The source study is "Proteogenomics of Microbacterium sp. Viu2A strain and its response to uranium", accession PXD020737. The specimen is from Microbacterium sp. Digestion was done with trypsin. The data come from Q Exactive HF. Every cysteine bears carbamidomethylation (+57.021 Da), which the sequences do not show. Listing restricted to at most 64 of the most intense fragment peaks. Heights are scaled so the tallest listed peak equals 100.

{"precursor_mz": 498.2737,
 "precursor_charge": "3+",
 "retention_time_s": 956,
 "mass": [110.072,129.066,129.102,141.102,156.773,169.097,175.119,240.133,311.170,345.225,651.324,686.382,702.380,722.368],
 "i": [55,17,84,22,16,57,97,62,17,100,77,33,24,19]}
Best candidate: KKARPQYADM[Oxidation]LR - tentative, 60%; something unlisted - tentative, 40%
Labelled peaks: 175.12 = y1+, 129.10 = b2++